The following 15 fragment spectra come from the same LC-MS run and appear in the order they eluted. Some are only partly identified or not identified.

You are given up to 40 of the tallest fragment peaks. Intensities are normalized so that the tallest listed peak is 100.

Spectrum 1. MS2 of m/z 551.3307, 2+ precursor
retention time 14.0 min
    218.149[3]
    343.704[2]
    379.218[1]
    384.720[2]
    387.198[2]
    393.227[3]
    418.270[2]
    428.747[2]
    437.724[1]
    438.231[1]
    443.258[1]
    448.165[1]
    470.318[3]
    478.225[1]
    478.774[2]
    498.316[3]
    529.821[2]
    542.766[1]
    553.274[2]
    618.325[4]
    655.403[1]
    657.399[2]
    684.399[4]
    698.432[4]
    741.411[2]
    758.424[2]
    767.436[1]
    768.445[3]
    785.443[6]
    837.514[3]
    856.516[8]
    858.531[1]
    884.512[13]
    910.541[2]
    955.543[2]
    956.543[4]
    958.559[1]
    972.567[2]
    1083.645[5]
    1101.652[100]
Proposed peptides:
1. RKNVWTVAK	98%
PTMs: none
Calculated monoisotopic mass: 1100.6455 Da
Precursor mass error: +1.3 ppm
Peak identities: 218.149 y2; 343.704 y6-17^2; 393.227 b6^2; 418.270 y4; 470.318 a4; 498.316 b4; 684.399 b5; 767.436 b6-18; 785.443 b6; 856.516 a7; 884.512 b7; 955.543 b8; 1101.652 prec

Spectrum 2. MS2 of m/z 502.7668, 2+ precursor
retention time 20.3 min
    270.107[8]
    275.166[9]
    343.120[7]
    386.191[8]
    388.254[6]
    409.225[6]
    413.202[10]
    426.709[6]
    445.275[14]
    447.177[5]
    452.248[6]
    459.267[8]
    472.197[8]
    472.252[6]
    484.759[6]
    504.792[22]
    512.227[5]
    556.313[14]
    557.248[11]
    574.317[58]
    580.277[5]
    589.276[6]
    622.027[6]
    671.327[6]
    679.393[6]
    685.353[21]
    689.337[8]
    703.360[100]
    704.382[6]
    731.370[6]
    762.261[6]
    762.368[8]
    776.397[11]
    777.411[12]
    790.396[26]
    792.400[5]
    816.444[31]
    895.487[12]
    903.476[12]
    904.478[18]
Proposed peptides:
1. TSLEEGIQK	99%
PTMs: none
Calculated monoisotopic mass: 1003.5186 Da
Precursor mass error: +0.5 ppm
Peak identities: 388.254 y3; 413.202 b4-18; 445.275 y4; 556.313 y5-18; 574.317 y5; 685.353 y6-18; 703.360 y6; 816.444 y7; 903.476 y8

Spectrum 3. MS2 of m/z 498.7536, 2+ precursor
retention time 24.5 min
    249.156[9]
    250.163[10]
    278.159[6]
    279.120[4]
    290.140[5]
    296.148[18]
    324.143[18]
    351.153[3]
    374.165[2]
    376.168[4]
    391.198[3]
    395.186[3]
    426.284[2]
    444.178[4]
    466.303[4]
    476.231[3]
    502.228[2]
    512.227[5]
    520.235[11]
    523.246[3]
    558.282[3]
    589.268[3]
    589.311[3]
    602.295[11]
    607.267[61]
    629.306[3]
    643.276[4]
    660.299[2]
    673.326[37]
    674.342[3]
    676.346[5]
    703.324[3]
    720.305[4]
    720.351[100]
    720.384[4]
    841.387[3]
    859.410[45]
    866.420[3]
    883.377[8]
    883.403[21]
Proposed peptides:
1. IYLSETDR	99%
PTMs: none
Calculated monoisotopic mass: 995.4924 Da
Precursor mass error: +0.3 ppm
Peak identities: 249.156 a2; 374.165 y3-17; 502.228 y4-18; 520.235 y4; 607.267 y5; 703.324 y6-17; 720.351 y6

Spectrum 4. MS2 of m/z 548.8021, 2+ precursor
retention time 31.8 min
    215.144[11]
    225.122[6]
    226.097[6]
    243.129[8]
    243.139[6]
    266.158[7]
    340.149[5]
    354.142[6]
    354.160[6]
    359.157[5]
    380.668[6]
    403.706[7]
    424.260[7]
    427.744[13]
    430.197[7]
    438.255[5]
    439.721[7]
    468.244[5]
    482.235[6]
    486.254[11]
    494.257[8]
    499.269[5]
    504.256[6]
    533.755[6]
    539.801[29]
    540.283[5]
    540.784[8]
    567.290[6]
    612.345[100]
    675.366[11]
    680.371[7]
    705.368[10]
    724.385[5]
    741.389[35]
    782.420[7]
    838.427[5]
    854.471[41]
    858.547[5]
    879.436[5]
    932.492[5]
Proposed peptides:
1. ELLELQSHK	99%
PTMs: none
Calculated monoisotopic mass: 1095.5924 Da
Precursor mass error: -2.5 ppm
Peak identities: 225.122 b2-18; 243.139 b2; 427.744 y7^2; 482.235 y4-17; 499.269 y4; 539.801 prec-18^2; 540.283 prec-17^2; 612.345 y5; 741.389 y6; 854.471 y7; 932.492 b8-18

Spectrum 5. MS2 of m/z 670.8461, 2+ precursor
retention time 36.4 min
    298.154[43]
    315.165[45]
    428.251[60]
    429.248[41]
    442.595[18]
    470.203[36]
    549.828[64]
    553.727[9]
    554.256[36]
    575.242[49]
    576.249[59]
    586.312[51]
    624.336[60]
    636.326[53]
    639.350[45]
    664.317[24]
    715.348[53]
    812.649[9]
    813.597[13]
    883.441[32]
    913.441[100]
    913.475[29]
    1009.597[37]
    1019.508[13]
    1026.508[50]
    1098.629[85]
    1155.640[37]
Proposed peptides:
1. ADKIGGNVYEFK	60%
Peak identities: 315.165 b3; 428.251 b4; 913.441 y8; 1026.508 y9

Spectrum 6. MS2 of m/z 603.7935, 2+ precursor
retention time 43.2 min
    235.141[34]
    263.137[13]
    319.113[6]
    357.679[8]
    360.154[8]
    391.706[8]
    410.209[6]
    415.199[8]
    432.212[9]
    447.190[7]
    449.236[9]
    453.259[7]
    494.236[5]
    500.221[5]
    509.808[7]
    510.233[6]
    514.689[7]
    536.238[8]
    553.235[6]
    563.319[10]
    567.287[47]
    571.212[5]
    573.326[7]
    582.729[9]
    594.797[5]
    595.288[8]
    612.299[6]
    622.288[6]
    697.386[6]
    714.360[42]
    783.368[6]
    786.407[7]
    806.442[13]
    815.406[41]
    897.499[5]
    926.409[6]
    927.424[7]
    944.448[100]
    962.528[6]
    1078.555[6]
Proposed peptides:
1. YVETFSAYAR	90%
PTMs: none
Calculated monoisotopic mass: 1205.5717 Da
Precursor mass error: +0.6 ppm
Peak identities: 235.141 a2; 263.137 b2; 357.679 y6^2; 567.287 y5; 594.797 prec-18^2; 595.288 prec-17^2; 622.288 b5-18; 714.360 y6; 815.406 y7; 927.424 y8-17; 944.448 y8

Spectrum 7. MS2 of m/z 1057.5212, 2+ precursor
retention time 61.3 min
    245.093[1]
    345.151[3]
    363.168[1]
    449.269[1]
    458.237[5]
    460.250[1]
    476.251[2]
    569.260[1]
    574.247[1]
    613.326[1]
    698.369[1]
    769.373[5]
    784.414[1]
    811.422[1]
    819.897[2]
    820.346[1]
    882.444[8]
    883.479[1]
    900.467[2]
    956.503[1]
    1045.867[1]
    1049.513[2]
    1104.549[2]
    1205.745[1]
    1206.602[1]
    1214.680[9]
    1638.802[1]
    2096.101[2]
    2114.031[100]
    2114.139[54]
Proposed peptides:
1. NFTLPTSLTEEGQEEYKK	60%
Peak identities: 245.093 b2-17; 345.151 b3-18; 363.168 b3; 458.237 b4-18; 476.251 b4; 819.897 y14^2; 1104.549 b10; 1638.802 y14; 2114.031 prec

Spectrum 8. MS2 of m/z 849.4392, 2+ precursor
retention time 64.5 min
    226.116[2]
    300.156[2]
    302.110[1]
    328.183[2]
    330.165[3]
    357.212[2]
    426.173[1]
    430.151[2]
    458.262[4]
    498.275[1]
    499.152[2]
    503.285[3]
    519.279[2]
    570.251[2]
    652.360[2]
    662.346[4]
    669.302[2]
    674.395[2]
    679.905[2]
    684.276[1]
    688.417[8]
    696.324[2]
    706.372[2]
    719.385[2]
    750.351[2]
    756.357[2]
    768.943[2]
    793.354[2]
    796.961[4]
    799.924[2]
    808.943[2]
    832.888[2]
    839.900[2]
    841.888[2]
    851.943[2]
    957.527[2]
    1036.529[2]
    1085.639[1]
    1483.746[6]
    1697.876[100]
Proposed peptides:
1. TLDKGFFESGIELNK	90%
PTMs: none
Calculated monoisotopic mass: 1696.8672 Da
Precursor mass error: -2.0 ppm
Peak identities: 330.165 b3; 357.212 y3-17; 458.262 b4; 503.285 y4; 662.346 b6; 1036.529 y9; 1483.746 y13; 1697.876 prec

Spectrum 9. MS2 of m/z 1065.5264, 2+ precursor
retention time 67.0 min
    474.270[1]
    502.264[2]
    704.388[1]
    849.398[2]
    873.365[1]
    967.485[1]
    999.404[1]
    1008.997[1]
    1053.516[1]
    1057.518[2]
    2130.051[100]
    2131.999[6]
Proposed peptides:
1. LPAGYSITYGGSFENLNQAK	60%
Peak identities: 474.270 a5; 502.264 b5; 1008.997 y19^2; 2130.051 prec

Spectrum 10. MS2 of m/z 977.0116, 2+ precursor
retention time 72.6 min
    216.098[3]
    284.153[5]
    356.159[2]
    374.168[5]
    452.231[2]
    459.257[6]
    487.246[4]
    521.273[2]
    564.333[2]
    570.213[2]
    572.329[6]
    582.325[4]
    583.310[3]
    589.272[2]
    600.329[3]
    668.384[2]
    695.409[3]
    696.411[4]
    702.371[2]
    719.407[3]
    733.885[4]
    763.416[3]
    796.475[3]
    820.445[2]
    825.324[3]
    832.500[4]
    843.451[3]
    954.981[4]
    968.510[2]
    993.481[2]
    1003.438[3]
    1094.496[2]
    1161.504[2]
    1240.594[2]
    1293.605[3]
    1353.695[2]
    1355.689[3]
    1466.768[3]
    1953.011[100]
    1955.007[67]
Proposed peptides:
1. NTTGLLLFTNDTDMIRK	90%
PTMs: none
Calculated monoisotopic mass: 1952.0037 Da
Precursor mass error: +2.5 ppm
Peak identities: 216.098 b2; 356.159 b4-18; 374.168 b4; 459.257 a5; 487.246 b5; 582.325 b6-18; 583.310 b6-17; 600.329 b6; 695.409 b7-18; 733.885 y12^2; 763.416 y6; 843.451 b8-17; 968.510 prec-17^2; 1240.594 y10; 1353.695 y11; 1466.768 y12; 1953.011 prec

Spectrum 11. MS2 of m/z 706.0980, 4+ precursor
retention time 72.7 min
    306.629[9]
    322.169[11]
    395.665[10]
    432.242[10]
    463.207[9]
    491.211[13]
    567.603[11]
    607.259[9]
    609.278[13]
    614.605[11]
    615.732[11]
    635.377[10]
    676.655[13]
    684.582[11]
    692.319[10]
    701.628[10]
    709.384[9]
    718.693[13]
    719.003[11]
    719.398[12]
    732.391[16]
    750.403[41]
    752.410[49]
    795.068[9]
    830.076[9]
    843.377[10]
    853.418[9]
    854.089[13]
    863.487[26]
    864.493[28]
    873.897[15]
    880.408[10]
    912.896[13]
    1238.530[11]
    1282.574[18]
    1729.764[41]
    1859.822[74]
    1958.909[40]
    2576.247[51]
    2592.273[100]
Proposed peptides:
1. TQPNHNTTTQDHQLENVLDFDIIK	90%
PTMs: none
Calculated monoisotopic mass: 2820.3678 Da
Precursor mass error: -1.8 ppm
Peak identities: 432.242 y7^2; 463.207 internal PNHN; 491.211 internal LDFD; 635.377 y5; 692.319 b6; 732.391 y6-18; 750.403 y6; 863.487 y7; 864.493 y7 13C; 1238.530 b11; 1859.822 b16; 1958.909 b17; 2592.273 y22

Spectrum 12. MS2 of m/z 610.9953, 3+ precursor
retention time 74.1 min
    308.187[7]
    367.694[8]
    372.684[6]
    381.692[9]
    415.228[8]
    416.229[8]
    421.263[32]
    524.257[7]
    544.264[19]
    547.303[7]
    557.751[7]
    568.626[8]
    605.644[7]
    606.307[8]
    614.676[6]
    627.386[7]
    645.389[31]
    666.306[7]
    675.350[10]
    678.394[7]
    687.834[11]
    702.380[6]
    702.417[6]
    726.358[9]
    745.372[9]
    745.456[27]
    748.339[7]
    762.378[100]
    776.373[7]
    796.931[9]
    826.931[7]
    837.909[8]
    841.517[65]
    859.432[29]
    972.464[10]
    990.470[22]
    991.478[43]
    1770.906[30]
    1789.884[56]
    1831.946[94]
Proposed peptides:
1. EFRIESPMPVQILSGK	90%
PTMs: none
Calculated monoisotopic mass: 1829.9710 Da
Precursor mass error: -3.8 ppm
Peak identities: 372.684 b6-18^2; 381.692 b6^2; 421.263 y8^2; 544.264 b9^2; 627.386 y6-18; 645.389 y6; 675.350 b5; 762.378 b6; 841.517 y8; 859.432 b7; 972.464 b8-18; 990.470 b8

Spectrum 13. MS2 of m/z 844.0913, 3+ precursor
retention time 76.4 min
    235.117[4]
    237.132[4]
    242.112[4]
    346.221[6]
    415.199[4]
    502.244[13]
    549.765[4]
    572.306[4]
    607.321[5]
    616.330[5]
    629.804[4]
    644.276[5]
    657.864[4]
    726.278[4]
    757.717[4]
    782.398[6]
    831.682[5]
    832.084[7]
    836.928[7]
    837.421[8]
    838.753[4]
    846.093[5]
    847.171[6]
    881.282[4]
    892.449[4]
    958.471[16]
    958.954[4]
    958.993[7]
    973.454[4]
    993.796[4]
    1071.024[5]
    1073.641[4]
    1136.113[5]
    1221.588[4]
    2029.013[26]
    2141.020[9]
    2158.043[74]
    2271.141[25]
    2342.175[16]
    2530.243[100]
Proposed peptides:
1. TSAIELNEMLSQTFKEEQIYR	90%
PTMs: none
Calculated monoisotopic mass: 2529.2421 Da
Precursor mass error: +3.9 ppm
Peak identities: 242.112 b3-18; 502.244 b5; 607.321 y9^2; 757.717 y18^3; 836.928 y13^2; 837.421 y6; 892.449 y14-18^2; 958.471 y15^2; 1071.024 y17-17^2; 2029.013 y16; 2141.020 y17-17; 2158.043 y17; 2271.141 y18; 2342.175 y19; 2530.243 prec

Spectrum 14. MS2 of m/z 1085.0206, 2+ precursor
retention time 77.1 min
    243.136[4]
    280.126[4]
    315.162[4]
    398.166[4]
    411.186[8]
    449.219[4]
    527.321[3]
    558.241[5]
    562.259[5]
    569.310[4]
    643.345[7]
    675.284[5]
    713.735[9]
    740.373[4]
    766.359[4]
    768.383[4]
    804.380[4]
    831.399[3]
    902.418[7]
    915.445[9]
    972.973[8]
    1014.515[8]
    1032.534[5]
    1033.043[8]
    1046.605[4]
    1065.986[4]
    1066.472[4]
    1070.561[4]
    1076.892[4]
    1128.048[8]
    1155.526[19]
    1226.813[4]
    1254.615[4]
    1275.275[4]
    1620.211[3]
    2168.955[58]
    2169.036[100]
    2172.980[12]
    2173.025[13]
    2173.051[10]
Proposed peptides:
1. IEGEEPIFVPSFYGNLDDK	90%
PTMs: none
Calculated monoisotopic mass: 2168.0314 Da
Precursor mass error: -2.2 ppm
Peak identities: 243.136 b2; 411.186 b4-18; 558.241 b5; 768.383 b7; 915.445 b8; 1014.515 b9; 1155.526 y10; 1254.615 y11; 2169.036 prec

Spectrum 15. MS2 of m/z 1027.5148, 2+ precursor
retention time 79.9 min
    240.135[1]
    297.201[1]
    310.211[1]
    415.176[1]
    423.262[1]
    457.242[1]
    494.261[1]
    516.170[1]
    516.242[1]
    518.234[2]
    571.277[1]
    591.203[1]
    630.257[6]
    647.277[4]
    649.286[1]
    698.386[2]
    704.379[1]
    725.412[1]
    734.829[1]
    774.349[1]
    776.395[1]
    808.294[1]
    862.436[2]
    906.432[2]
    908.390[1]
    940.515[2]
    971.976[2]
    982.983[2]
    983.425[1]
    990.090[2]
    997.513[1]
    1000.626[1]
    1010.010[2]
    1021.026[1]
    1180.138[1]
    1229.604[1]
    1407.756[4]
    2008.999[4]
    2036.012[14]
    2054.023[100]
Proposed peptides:
1. IGNSGSMPQEIIEGFAYLK	90%
PTMs: none
Calculated monoisotopic mass: 2053.0190 Da
Precursor mass error: -1.9 ppm
Peak identities: 423.262 y3; 516.242 b6; 630.257 b7-17; 647.277 b7; 698.386 y6; 704.379 y12^2; 940.515 y8; 983.425 b10-18; 1407.756 y12; 2054.023 prec

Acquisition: The specimen is from Flavobacterium johnsoniae. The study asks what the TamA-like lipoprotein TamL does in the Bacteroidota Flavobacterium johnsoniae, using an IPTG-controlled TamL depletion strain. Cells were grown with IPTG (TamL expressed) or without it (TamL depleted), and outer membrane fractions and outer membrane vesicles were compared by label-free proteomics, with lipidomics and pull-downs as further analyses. Experimental condition: medium: CYE medium. The digest was prepared with trypsin. Data acquired on timsTOF Pro.